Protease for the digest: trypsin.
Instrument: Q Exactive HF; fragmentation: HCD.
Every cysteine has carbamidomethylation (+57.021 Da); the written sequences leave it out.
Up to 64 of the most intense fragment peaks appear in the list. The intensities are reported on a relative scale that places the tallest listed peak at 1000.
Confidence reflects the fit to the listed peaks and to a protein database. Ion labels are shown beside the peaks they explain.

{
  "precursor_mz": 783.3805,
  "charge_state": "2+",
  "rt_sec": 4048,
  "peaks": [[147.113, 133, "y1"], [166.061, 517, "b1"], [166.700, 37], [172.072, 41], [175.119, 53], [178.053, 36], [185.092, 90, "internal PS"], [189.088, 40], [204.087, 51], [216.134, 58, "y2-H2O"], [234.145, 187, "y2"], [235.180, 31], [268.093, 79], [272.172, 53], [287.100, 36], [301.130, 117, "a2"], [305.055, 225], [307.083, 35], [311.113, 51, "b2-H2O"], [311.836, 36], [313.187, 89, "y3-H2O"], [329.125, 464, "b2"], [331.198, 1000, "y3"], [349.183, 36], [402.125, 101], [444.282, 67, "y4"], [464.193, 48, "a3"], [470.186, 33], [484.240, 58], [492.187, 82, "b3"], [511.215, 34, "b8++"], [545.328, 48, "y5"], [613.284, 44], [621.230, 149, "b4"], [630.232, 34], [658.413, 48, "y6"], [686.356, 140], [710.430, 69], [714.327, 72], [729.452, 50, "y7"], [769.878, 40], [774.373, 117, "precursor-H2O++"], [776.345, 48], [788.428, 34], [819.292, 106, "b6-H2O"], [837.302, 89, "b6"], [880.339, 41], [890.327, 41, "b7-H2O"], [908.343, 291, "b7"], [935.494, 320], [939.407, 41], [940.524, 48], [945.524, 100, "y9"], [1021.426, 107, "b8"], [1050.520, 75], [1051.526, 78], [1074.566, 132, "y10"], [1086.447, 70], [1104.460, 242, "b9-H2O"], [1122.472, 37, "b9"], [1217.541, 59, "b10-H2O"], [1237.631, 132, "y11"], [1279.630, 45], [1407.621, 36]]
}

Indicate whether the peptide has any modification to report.
Yes - formylation on the N-terminus.

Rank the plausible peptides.
[+27.9949]-HYYESEALTIPSK
Certainty: probable
Alternative assignments: none

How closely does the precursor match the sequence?
Theoretical m/z 783.3777; mass error +3.5 ppm.

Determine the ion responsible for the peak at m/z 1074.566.
The peak at m/z 1074.566 is the ion y10, which here means the last 10 residues (ESEALTIPSK), charge 1+.

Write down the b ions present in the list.
b1, b2, b3, b4, b6, b7, b8 and b9.

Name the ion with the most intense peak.
The peak at m/z 331.198 is assigned to y3, which represents the last 3 residues (PSK), charge 1+.